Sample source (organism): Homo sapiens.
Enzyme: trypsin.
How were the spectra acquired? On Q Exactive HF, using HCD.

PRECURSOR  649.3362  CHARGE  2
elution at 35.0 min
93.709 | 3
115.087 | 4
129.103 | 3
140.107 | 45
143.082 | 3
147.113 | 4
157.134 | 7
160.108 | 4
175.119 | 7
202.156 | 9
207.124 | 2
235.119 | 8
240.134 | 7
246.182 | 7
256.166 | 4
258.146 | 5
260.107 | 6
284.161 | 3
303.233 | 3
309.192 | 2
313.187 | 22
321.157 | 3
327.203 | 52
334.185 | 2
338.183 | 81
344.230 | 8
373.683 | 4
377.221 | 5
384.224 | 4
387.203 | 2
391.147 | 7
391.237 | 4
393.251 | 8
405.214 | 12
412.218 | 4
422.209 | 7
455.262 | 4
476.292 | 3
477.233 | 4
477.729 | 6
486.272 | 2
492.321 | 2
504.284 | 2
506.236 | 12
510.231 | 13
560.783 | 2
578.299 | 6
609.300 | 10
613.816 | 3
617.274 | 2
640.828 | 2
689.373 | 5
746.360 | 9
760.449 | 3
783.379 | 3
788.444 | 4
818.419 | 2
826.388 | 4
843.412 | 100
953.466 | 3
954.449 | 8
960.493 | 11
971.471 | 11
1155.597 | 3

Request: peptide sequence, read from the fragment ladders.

Converting the precursor at m/z 649.3362 (2+) to neutral mass gives 1296.658 Da.

Series: y; read from: C-terminus; start: water plus a proton (19.018):
y1 175.119: +156.101 = R
y2 338.183: +163.064 = Y
y4 510.231: +172.048 = a gap that fits D + G (order open)
y5 609.300: +99.069 = V
y6 746.360: +137.060 = H
y7 843.412: +97.052 = P
y8 971.471: +128.059 = Q
y(n) 1155.597: +184.126 = a gap that fits A + L/I (order open)
MH+ exceeds the last y ion by 142.07, corresponding to perhaps A + A

Reading the b ions from the N-terminus, with a proton (1.007) as the start:
b2 143.082: +142.075 = perhaps A + A
b(n) 327.203: +184.121 = a gap that fits A + L/I (order open)
b(n) 455.262: +128.059 = Q
b(n) 689.373: +234.111 = a gap that fits A + Y, or F + S, or H + P (order open)
b(n) 788.444: +99.071 = V
b(n) 960.493: +172.049 = a gap that fits D + G (order open)
Delta (MH+ - H2O - last b): 319.16 = a gap that fits R + Y (order open)

Partial sequence: (142.075 Da)(184.121 Da)QPHV(172.049 Da)YR.

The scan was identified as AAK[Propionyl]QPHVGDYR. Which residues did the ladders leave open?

Gap 142.075 -> AA (142.074)
Gap 184.121 -> K[Propionyl] (184.121)
Gap 172.049 -> GD (172.048)
Calculated mass 1296.657 Da; observed 1296.658 Da.

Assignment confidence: probable, 90%
Explained peaks: y7 843.412, y2 338.183, b3 327.203, K[Propionyl]Q internal 313.187, y4 510.231, PHVGD internal 506.236, y8 971.471, b9 960.493, y5 609.300, y6 746.360, PH internal 235.119, y8-NH3 954.449, y7++ 422.209, y1 175.119, y9++ 578.299, y8-NH3++ 477.729, b6 689.373, AK[Propionyl] internal 256.166, y6++ 373.683, b4 455.262, y8-H2O++ 477.233, AK[Propionyl]Q internal 384.224, a2 115.087, b7 788.444, y7-NH3 826.388, a7 760.449, b2 143.082, y10++ 613.816, y8-H2O 953.466, y9 1155.597, y2-NH3 321.157, precursor-NH3++ 640.828, PH-CO internal 207.124, b3-H2O 309.192